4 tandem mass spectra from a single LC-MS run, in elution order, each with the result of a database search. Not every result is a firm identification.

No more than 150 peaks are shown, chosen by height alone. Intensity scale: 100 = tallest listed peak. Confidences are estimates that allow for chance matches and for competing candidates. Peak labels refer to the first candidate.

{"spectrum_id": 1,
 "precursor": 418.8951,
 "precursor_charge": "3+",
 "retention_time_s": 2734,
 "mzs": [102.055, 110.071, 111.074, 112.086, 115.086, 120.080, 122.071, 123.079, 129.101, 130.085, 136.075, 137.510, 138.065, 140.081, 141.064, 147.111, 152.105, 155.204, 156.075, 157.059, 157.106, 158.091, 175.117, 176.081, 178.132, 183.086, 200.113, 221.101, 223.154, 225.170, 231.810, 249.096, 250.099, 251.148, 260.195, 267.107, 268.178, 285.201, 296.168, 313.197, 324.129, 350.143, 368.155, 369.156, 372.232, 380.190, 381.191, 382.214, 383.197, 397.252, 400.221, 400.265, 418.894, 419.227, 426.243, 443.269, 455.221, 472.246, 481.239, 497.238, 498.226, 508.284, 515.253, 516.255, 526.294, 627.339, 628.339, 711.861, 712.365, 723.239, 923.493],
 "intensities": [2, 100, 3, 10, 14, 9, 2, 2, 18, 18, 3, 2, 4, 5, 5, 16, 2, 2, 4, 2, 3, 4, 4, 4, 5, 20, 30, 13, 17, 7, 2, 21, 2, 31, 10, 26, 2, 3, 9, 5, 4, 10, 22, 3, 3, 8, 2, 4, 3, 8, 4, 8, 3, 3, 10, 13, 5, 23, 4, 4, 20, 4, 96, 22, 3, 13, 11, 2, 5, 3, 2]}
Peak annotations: 147.11 y1 +K, 260.20 y2 +L, 397.25 y3 +H, 526.29 y4 +E, 627.34 y5 +T, 200.11 b1 +[+43.0058]-R, 313.20 b2 +I, 515.25 b4 +SD, 129.10 y1-H2O, 130.09 y1-NH3, 508.28 y4-H2O, 296.17 b2-NH3, 382.21 b3-H2O, 383.20 b3-NH3, 497.24 b4-H2O, 498.23 b4-NH3, 285.20 a2, 372.23 a3, 418.89 parent+++, 223.15 internal HL-CO, 249.10 internal EH-H2O, 251.15 internal HL, 267.11 internal EH, 350.14 internal TEH-H2O, 368.16 internal TEH, 380.19 internal EHL, 481.24 internal LTEH, 102.06 immonium E, 110.07 immonium H, 112.09 immonium R-NH3, 111.07 immonium H M+1, 250.10 internal EH-H2O M+1, 369.16 internal TEH M+1, 381.19 internal EHL M+1, 419.23 parent+++ M+1, 516.26 b4 M+1
Match: [+43.0058]-RISDLTEHLK (probable)

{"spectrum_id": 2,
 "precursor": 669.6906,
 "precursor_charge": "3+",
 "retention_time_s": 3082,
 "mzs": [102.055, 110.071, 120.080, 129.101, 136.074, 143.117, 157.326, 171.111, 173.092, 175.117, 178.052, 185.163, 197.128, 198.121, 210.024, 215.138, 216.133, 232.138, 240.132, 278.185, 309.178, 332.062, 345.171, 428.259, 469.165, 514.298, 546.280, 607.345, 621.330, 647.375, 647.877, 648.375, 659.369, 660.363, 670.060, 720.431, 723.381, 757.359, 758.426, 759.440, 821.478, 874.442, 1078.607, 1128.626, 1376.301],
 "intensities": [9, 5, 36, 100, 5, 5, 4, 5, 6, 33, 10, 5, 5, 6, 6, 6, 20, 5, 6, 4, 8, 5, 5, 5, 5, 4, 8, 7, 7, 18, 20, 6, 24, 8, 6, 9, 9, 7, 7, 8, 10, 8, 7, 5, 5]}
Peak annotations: 175.12 y1 +R, 546.28 y4 +ELE, 659.37 y5 +I, 758.43 y6 +V, 1128.63 y10, 102.06 immonium E
Match: ASKTNM[+15.9949]KTGEALVIELER via the M+1 peak (probable)

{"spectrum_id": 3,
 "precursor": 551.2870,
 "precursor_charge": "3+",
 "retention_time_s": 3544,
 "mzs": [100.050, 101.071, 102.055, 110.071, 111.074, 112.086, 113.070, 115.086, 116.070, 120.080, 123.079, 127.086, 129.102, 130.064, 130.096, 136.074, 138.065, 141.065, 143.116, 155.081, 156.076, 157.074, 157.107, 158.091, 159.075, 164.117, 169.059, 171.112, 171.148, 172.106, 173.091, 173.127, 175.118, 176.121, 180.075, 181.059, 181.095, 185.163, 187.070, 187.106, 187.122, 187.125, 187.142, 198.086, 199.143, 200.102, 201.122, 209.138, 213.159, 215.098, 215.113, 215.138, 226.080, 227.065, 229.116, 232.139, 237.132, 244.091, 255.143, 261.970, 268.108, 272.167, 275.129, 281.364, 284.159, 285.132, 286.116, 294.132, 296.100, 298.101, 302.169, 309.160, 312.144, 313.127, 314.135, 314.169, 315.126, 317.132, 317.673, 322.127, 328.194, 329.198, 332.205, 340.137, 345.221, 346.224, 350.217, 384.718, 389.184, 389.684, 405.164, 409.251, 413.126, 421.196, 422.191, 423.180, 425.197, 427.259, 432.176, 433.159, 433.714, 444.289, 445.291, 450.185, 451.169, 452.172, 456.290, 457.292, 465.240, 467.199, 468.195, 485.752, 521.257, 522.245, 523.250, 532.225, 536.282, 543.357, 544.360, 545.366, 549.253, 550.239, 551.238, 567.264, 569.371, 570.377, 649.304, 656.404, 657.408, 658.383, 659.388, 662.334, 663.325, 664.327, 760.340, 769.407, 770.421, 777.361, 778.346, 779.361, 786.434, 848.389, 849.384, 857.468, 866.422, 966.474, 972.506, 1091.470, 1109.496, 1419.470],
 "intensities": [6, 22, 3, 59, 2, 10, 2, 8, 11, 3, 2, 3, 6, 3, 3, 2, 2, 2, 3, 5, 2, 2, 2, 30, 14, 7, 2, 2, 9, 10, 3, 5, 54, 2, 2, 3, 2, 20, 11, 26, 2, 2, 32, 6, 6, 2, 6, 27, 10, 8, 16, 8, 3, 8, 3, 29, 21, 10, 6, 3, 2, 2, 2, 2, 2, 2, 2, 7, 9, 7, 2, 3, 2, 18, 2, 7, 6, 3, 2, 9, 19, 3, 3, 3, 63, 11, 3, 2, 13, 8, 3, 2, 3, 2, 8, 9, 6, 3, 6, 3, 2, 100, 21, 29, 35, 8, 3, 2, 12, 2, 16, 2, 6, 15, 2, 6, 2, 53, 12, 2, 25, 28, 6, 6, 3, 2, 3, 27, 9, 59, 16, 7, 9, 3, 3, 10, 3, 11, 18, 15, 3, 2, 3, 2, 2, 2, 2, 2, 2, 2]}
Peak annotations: 175.12 y1 +R, 232.14 y2 +G, 345.22 y3 +L, 444.29 y4 +V, 543.36 y5 +V, 658.38 y6 +D, 786.43 y7 +Q, 972.51 y9 +DA, 468.20 b3 +QW[+15.9949]H, 567.26 b4 +V, 1109.50 b9, 157.11 y1-H2O, 158.09 y1-NH3, 215.11 y2-NH3, 328.19 y3-NH3, 427.26 y4-NH3, 769.41 y7-NH3, 384.72 y7-H2O++, 313.13 b2-H2O, 450.19 b3-H2O, 451.17 b3-NH3, 549.25 b4-H2O, 275.13 b4-H2O++, 662.33 b5-H2O, 663.33 b5-NH3, 777.36 b6-H2O, 778.35 b6-NH3, 389.18 b6-H2O++, 849.38 b7-NH3, 425.20 b7-NH3++, 101.07 a1, 143.12 internal LG-CO, 159.08 internal DA-CO, 171.11 internal LG, 171.15 internal VV-CO, 172.11 internal AQ-CO, 185.16 internal VI-CO, 187.07 internal DA, 199.14 internal VV, 200.10 internal AQ, 201.12 internal ID-CO, 209.14 internal HV-CO, 213.16 internal VI, 229.12 internal ID, 237.13 internal HV, 244.09 internal QD, 312.14 internal W[+15.9949]H-CO, 314.17 internal DVV, 315.13 internal DAQ, 340.14 internal W[+15.9949]H, 350.22 internal HVI, 465.24 internal HVID, 110.07 immonium H, 112.09 immonium R-NH3, 111.07 immonium H M+1, 176.12 y1 M+1, 329.20 y3-NH3 M+1, 346.22 y3 M+1, 389.68 b6-H2O++ M+1, 445.29 y4 M+1, 452.17 b3-NH3 M+1, 544.36 y5 M+1, 545.37 y5 M+2, 659.39 y6 M+1, 664.33 b5-NH3 M+1
Match: QW[+15.9949]HVIDAQDVVLGR (favoured)

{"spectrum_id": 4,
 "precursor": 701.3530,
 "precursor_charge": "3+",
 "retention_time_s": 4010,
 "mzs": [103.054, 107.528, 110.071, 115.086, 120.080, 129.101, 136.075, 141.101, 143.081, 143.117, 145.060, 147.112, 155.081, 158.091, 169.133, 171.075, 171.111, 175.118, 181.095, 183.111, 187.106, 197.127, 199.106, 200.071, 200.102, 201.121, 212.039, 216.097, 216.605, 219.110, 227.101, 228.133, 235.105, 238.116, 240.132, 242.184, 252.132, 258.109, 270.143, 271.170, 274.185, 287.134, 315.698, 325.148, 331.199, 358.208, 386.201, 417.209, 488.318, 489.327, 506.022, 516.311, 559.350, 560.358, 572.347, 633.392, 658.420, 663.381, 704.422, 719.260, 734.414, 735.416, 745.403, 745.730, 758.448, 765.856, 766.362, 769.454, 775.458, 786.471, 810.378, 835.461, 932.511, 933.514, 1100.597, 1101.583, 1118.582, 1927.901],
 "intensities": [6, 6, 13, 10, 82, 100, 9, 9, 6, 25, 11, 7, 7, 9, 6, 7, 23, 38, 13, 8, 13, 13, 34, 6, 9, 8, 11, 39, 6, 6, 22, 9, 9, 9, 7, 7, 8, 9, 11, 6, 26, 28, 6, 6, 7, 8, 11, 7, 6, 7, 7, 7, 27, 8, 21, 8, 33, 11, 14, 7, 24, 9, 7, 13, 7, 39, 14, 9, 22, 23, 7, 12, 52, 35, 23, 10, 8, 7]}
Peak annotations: 175.12 y1 +R, 274.19 y2 +V, 516.31 y4 +LE, 663.38 y5 +F, 734.41 y6 +A, 835.46 y7 +T, 932.51 y8 +P, 1100.60 y10 +PA, 145.06 b2 +SG, 216.10 b3 +A, 287.13 b4 +A, 386.20 b5 +V, 158.09 y1-NH3, 358.21 a5, 200.10 internal GAA, 228.13 internal AVG, 252.13 internal APT-H2O, 270.14 internal APT, 417.21 internal PTAF, 120.08 immonium F, 735.42 y6 M+1, 933.51 y8 M+1
Match: SGAAVGEPTGSSPAPTAFLEVR via the M+1 peak (secure)

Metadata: The sample under study is from Streptomyces coelicolor A3(2). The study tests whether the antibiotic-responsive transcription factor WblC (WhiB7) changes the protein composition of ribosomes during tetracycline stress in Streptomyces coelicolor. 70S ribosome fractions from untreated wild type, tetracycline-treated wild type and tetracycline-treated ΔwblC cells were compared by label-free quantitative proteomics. Recorded for this sample: strain: A3(2); material: 70S ribosome fraction; genotype: wblC deletion mutant; treatment: tetracycline; dose: 0.25 µg/ml; time: 2 h. The proteins had been digested by trypsin. Spectra from Q Exactive, fragmentation method HCD.